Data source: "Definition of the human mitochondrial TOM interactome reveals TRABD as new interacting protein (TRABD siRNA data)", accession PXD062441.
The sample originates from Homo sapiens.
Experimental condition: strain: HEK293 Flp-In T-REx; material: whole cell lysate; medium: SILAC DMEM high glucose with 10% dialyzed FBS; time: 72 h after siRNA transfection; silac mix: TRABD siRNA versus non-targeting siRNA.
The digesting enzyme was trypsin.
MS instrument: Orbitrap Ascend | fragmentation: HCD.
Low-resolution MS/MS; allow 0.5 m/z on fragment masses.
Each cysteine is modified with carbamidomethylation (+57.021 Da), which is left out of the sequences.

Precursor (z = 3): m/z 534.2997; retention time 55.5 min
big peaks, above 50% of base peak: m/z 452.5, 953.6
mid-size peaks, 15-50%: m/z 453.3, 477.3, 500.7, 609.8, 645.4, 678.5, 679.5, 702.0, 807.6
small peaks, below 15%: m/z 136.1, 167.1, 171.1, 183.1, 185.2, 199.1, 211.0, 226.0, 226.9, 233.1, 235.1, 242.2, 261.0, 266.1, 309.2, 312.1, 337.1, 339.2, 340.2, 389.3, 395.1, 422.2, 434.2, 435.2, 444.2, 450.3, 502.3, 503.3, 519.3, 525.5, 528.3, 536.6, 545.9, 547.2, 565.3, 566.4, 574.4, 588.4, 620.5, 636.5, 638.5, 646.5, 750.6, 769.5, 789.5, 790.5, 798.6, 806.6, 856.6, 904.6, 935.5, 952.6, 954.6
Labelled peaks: 185.2 [y1 +R(+10)], 638.5 [y5], 769.5 [y6 +M], 856.6 [y7 +S], 953.6 [y8 +P], 477.3 [y8^2+], 545.9 [y9^2+ +H], 574.4 [y10^2+ +G], 609.8 [y11^2+ +A], 645.4 [y12^2+ +A], 702.0 [y13^2+ +I], 750.6 [y14^2+ +P], 500.7 [y14^3+], 199.1 [b2 +TP], 312.1 [b3 +I], 565.3 [y10-18^2+], 171.1 [a2], 954.6 [y8 M+1]
Top candidate: TPIAAGHPSMNLLLR(+10)
How sure: near certain, 99%
Modifications: a heavy SILAC label on R15
Elemental formula: C64[13C]6H119N17[15N]4O19S
Mass error: -1.4 ppm
Explained intensity: 40%
Bonds covered: 11 of 14
From protein: Isocitrate dehydrogenase [NAD] subunit alpha, mitochondrial (IDH3A, P50213)
Protein's organism: Homo sapiens